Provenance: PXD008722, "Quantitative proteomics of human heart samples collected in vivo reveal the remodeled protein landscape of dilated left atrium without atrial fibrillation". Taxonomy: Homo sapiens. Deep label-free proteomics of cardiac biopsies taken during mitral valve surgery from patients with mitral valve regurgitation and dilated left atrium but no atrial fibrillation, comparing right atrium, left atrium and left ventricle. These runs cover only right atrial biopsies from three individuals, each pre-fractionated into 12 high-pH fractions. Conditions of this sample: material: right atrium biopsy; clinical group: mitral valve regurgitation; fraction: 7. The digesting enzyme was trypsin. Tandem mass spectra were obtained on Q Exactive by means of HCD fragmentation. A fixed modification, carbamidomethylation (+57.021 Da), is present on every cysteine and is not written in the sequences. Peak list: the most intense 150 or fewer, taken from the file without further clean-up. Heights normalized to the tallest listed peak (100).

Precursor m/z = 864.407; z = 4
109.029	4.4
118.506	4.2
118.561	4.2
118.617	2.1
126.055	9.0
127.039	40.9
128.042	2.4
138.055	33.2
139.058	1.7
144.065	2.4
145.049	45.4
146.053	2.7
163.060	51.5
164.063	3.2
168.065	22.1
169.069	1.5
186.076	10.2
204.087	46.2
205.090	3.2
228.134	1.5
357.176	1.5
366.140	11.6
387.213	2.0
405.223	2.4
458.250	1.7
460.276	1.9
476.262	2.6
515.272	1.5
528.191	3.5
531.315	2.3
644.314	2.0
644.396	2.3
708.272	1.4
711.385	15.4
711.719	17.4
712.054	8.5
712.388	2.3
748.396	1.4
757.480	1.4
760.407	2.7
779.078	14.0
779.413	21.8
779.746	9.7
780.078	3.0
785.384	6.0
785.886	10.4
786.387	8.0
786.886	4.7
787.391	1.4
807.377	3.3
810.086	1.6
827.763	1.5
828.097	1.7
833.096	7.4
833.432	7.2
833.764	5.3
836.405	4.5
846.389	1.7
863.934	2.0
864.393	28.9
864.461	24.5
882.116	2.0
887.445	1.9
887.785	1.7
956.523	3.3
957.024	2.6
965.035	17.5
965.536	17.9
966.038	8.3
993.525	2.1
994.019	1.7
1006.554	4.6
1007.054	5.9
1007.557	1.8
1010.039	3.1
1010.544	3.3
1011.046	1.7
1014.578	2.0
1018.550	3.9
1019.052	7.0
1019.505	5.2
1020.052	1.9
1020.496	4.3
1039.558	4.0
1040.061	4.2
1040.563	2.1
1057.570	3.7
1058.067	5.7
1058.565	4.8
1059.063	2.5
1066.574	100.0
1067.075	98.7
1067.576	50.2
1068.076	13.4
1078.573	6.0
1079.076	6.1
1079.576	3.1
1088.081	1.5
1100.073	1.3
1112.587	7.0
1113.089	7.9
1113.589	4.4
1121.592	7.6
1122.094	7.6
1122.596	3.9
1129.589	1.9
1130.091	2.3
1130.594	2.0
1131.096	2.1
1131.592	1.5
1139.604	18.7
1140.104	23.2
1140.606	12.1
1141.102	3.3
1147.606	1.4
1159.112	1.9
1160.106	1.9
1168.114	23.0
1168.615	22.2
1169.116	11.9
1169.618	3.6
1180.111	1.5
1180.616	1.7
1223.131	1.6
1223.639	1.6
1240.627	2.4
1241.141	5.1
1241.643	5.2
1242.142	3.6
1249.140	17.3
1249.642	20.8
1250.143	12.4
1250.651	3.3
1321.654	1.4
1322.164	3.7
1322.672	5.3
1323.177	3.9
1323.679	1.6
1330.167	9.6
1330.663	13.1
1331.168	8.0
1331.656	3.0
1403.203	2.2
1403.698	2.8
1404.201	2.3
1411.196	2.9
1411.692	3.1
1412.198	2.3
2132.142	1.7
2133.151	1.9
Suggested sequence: NLEKN[+1524.5336]STKQEILAALEK isolated at M+1, 90%
Modified residues: an N-glycan of composition HexNAc2Hex6Fuc1 on N5; Molecular formula: C141H241N25O73; Calculated monoisotopic mass: 3452.5915 Da; Matched intensity: 63%; Bond coverage: 7 of 16; Source protein: Prosaposin (PSAP, P07602); Species: Homo sapiens; Precursor neutral mass: 3453.599 Da (M+1 peak)
Peak labels: 138.06 HexNAc fragment oxonium, 139.06 HexNAc fragment oxonium M+1, 144.07 HexNAc fragment oxonium, 168.07 HexNAc-2H2O oxonium, 169.07 HexNAc-2H2O oxonium M+1, 186.08 HexNAc-H2O oxonium, 204.09 HexNAc oxonium, 205.09 HexNAc oxonium M+1, 228.13 b2, 357.18 b3, 366.14 HexHexNAc oxonium, 458.25 b8++, 460.28 y4, 528.19 Hex2HexNAc oxonium, 531.32 y5, 644.40 y6, 711.39 Y1+++, 711.72 Y1+++ M+1, 712.05 Y1+++ M+2, 712.39 Y1+++ M+3, 757.48 y7, 779.08 Y2+++, 779.41 Y2+++ M+1, 779.75 Y2+++ M+2, 780.08 Y2+++ M+3, 827.76 Y2+Fuc+++, 828.10 Y2+Fuc+++ M+1, 833.10 Y3+++, 833.43 Y3+++ M+1, 833.76 Y3+++ M+2, 965.04 Y0++, 965.54 Y0++ M+1, 966.04 Y0++ M+2, 1014.58 y9, 1066.57 Y1++, 1067.08 Y1++ M+1, 1067.58 Y1++ M+2, 1068.08 Y1++ M+3, 1139.60 Y1+Fuc++, 1140.10 Y1+Fuc++ M+1, 1140.61 Y1+Fuc++ M+2, 1141.10 Y1+Fuc++ M+3, 1168.11 Y2++, 1168.62 Y2++ M+1, 1169.12 Y2++ M+2, 1169.62 Y2++ M+3, 1241.14 Y2+Fuc++, 1241.64 Y2+Fuc++ M+1, 1242.14 Y2+Fuc++ M+2, 1249.14 Y3++, 1249.64 Y3++ M+1, 1250.14 Y3++ M+2, 1250.65 Y3++ M+3, 1330.17 Y4++, 1330.66 Y4++ M+1, 1331.17 Y4++ M+2, 1411.20 Y5++, 1411.69 Y5++ M+1, 1412.20 Y5++ M+2, 2132.14 Y1, 2133.15 Y1 M+1